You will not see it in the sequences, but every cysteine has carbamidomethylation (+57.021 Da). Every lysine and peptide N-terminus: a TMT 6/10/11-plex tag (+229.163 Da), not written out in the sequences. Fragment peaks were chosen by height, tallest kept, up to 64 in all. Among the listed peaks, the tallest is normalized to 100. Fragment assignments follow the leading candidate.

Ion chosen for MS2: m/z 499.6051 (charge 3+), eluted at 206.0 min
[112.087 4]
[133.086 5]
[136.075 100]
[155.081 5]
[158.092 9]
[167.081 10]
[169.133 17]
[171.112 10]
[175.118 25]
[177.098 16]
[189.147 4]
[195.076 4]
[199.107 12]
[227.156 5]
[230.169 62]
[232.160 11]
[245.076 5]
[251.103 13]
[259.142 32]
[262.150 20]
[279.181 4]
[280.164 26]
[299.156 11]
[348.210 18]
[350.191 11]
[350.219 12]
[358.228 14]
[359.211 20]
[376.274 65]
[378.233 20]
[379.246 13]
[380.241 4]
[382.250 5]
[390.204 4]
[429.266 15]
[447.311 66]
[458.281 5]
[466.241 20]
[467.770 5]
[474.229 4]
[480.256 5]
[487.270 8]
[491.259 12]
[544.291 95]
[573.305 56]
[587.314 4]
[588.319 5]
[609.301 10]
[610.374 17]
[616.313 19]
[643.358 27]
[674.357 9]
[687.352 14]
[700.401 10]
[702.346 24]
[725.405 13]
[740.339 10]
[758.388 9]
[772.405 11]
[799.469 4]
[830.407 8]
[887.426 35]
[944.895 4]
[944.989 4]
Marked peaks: y1+ = 376.274 | y2+ = 447.311 | y3+ = 610.374 | y4+ = 725.405 | b1+ = 358.228 | b2+ = 429.266 | b3+ = 544.291 | b4+ = 643.358 | b5+ = 772.405 | b6+ = 887.426 | int. ED = 245.076 | imm Y = 136.075 | intact tag = 230.169
Ranked matches:
1) QADVEDYAK (prob. 0.99)
Formula: C60[13C]8H107N13[15N]2O22; Error: +0.7 ppm; Share of listed intensity explained: 47%; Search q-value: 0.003; Measured neutral mass: 1495.793 Da; Order taken from the database: none

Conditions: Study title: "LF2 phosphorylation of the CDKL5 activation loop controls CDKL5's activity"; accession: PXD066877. The origin of the sample is Chlamydomonas reinhardtii. The sample: method: TMT 6-plex, Q Exactive Plus. The proteins were cleaved with trypsin. Fragmentation = HCD.